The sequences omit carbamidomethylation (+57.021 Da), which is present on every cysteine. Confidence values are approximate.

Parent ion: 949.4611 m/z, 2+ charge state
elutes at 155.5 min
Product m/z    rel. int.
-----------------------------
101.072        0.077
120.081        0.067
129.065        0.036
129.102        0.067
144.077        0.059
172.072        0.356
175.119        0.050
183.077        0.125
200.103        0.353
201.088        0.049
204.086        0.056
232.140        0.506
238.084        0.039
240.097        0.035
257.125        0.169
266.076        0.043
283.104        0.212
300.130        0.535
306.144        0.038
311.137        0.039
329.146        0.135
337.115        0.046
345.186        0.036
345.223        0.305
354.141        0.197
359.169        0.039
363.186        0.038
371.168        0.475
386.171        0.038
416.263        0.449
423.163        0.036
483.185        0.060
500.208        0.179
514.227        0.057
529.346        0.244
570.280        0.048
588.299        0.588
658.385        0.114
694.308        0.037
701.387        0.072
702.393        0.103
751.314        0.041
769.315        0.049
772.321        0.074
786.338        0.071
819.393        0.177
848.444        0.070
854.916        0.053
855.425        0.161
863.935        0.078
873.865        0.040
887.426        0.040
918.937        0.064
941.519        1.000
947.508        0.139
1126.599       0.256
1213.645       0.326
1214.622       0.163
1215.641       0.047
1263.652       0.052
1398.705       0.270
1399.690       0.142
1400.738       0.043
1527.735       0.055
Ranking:
  [Carbamyl]-QQAEGQSGQPWELALGR: strong
Elemental formula: C80H124N26O28
Calculated mass: 1896.9078 Da
Mass error: -0.1 ppm
Share of listed intensity explained: 71%
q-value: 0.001
Neutral mass: 1896.908 Da
Residues the ladder does not order: G5-Q6, G8-Q9, P10-W11
Identified fragments:
  175.119 y1
  232.140 y2
  345.223 y3
  416.263 y4
  529.346 y5
  658.385 y6
  941.519 y8
  1126.599 y10
  1213.645 y11
  1398.705 y13
  1527.735 y14
  863.935 y16^2+
  172.072 b1
  300.130 b2
  371.168 b3
  500.208 b4
  772.321 b7
  854.916 y16-H2O^2+
  855.425 y16-NH3^2+
  283.104 b2-NH3
  354.141 b3-NH3
  483.185 b4-NH3
  144.077 a1
  183.077 internal AE-H2O
  200.103 internal QA
  201.088 internal AE
  311.137 internal QAE-H2O
  329.146 internal QAE
  101.072 immonium Q

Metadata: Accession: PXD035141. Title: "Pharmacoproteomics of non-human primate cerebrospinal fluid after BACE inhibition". The sample was prepared from Macaca mulatta. The proteins underwent trypsin digestion. Spectra were acquired by HCD fragmentation; the instrument was Q Exactive.